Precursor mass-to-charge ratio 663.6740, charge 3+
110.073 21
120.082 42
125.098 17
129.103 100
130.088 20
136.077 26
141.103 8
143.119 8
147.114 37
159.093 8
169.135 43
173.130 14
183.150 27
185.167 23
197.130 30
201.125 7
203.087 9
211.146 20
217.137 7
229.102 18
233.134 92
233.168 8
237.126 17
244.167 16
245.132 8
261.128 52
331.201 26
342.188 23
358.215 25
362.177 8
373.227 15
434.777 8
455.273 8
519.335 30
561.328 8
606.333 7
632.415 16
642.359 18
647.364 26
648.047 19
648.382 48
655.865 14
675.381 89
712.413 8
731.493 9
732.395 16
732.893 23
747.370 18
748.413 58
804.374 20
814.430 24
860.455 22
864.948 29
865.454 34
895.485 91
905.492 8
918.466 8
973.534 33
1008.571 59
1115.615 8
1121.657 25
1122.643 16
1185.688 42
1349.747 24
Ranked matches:
1) M(ox)LTYDPMLLFTGRTWK 99%
Chemical formula: C92H141N21O24S2; Calculated monoisotopic mass: 1987.9900 Da; Precursor error: +5.1 ppm; Explained intensity: 61%; Bond coverage: 10 of 15; Taxon: Homo sapiens; Precursor neutral mass: 1988.000 Da; Order not fixed by the main ion series: M1-L2, P6-M7, G12-W15
Fragment ions: 120.082 = imm. F, 129.103 = y1-H2O, 130.088 = y1-NH3, 136.077 = imm. Y, 147.114 = y1, 159.093 = imm. W, 197.130 = b2-CH4SO, 217.137 = internal ML-CO, 229.102 = internal PM, 233.134 = a2, 245.132 = internal ML, 261.128 = b2, 342.188 = internal PML, 358.215 = internal MLL, 362.177 = b3, 455.273 = internal PMLL, 561.328 = y9²⁺, 647.364 = y5, 675.381 = y11²⁺, 732.893 = y12²⁺, 748.413 = y6, 814.430 = y13²⁺, 864.948 = y14²⁺, 865.454 = y14²⁺ iso1, 895.485 = y7, 1008.571 = y8, 1121.657 = y9, 1349.747 = y11

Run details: The sample derives from Homo sapiens. Peptides were generated by digestion with trypsin. MS/MS fragmentation: HCD.